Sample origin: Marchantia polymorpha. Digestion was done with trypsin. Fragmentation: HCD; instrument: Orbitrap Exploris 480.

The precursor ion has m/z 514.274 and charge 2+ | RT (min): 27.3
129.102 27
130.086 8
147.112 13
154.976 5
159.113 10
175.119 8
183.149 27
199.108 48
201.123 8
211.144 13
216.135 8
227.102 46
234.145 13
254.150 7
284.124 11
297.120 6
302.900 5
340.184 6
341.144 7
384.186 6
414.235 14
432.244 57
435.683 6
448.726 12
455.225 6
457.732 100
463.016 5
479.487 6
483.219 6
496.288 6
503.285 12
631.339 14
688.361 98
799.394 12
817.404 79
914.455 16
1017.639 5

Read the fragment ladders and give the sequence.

The uncharged mass of the precursor at m/z 514.274 (2+) is 1026.533 Da.

y series (read from the C-terminus; start 19.018, water plus a proton):
y1 147.112: +128.094 = K
y2 234.145: +87.033 = S
y4 432.244: +198.099 = a gap that could be P + T
y5 503.285: +71.041 = A
y? 631.339: +128.054 = a gap that could be Q, or A + G
y? 688.361: +57.022 = G
y? 817.404: +129.043 = E
y? 914.455: +97.051 = P
The gap from the last y ion to the whole peptide (MH+) is 113.09, which corresponds to L/I

b ions: N-terminus first, starting mass one proton (1.007):
b2 211.144: +210.137 = a gap that could be L/I + P
b3 340.184: +129.040 = E

So far the sequence reads LPEG[128.054]A[198.099]SK, with masses in place of the unread parts. Mass does not tell L from I, so L stands for either.

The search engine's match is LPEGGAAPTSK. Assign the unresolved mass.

128.054 Da is GA, whose residues add up to 128.059.
198.099 Da is PT, whose residues add up to 198.100.
The peptide's calculated mass is 1026.535 Da.

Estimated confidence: firm
Fragment ions: 457.732 is y10^2+; 688.361 is y8; 817.404 is y9; 432.244 is y4; 199.108 is int PT; 227.102 is int PE; 183.149 is a2; 129.102 is y1-H2O; 914.455 is y10; 631.339 is y7; 414.235 is y4-H2O; 147.112 is y1; 234.145 is y2; 211.144 is b2; 799.394 is y9-H2O; 503.285 is y5; 448.726 is y10-H2O^2+; 284.124 is int PEG; 216.135 is y2-H2O; 130.086 is y1-NH3; 341.144 is int PEGG; 483.219 is int PEGGAA; 340.184 is b3